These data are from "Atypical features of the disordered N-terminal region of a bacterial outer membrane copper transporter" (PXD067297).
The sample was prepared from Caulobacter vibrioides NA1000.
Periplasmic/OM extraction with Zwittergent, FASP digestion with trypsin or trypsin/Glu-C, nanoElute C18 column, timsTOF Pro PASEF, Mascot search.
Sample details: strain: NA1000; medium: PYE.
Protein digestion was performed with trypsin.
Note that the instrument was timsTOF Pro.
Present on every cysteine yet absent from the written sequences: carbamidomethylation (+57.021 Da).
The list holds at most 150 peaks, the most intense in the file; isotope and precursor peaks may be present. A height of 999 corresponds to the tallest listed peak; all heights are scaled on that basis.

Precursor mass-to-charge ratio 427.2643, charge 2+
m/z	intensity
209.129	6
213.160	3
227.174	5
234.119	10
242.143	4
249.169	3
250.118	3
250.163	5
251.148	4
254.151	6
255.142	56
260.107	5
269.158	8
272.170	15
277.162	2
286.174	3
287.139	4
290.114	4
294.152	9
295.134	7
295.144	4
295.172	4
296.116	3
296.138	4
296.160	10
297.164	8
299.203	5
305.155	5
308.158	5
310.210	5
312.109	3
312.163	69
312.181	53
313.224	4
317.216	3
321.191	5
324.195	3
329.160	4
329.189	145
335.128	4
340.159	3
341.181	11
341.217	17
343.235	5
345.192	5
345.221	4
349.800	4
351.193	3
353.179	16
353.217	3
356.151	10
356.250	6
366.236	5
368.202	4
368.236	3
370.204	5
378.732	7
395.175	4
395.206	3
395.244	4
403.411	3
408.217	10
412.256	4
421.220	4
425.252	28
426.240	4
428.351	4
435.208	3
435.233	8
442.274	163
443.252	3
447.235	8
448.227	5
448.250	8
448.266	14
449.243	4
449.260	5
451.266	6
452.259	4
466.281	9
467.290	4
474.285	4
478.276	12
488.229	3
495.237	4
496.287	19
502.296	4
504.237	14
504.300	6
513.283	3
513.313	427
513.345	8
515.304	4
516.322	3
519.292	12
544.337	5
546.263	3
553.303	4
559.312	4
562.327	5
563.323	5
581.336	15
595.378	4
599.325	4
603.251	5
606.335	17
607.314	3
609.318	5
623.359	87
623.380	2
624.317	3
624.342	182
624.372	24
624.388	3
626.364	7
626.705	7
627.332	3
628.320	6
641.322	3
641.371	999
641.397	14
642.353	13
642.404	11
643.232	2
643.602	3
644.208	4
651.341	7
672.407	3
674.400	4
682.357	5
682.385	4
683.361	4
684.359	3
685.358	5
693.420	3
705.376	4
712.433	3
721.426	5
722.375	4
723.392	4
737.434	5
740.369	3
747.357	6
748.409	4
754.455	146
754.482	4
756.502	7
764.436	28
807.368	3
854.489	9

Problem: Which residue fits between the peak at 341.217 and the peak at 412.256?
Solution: Observed difference: 71.039. Matching residue: alanine (A). Residue mass: 71.037.

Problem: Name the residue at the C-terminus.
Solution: Residue: arginine (R).

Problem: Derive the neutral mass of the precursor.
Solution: (m/z − 1.00728) × 2 = 852.514 Da.

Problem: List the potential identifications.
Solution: VIQALGPR
Reliability: very high
Other candidates: -

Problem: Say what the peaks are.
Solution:
- y6, 641.371
- y5, 513.313
- y6-NH3, 624.342
- y4, 442.274
- y7, 754.455
- y3, 329.189
- y3-NH3, 312.163
- y2-NH3, 255.142
- y4-NH3, 425.252
- y5-NH3, 496.287
- b3, 341.217
- y2, 272.170
- QALG internal, 370.204
- y6++, 321.191
- y7-NH3, 737.434
- a3, 313.224
- b4, 412.256
- b3-NH3, 324.195
- b2, 213.160

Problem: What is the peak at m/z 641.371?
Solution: m/z 641.371 corresponds to y6, i.e. the last 6 residues (QALGPR), charge 1+.

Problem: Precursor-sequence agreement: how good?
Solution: With a calculated m/z of 427.2663, the error comes to -4.8 ppm.

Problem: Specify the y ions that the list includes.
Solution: y2, y3, y4, y5, y6 and y7.